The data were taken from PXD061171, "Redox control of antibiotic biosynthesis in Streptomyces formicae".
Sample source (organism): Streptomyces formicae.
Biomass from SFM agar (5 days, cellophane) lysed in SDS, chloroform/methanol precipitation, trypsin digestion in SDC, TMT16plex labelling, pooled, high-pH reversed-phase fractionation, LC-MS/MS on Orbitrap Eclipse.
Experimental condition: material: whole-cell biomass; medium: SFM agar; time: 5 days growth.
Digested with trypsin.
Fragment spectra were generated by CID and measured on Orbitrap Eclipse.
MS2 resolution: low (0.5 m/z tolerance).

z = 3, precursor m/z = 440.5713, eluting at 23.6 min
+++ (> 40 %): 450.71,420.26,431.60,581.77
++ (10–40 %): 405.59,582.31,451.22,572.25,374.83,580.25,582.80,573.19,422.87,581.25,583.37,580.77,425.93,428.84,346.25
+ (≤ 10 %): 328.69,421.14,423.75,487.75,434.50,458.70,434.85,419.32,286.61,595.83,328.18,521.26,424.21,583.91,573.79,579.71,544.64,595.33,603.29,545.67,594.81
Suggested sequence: [+304.2071]-DTARPEGGGR
Certainty: 0.98
Modified residues: a TMTpro tag on the N-terminus | Elemental formula: C47[13C]7H91N17[15N]2O19 | Theoretical neutral mass: 1318.6914 Da | Order not fixed by the main ion series: A3-R4, P5-E6, G7-R10
Labelled peaks: 346.25 -> y4+, 572.25 -> y6+, 450.71 -> y9++, 420.26 -> b1+, 521.26 -> b2+, 374.83 -> b4++, 487.75 -> b6++, 328.18 -> y4-H2O+, 421.14 -> b1+ isotope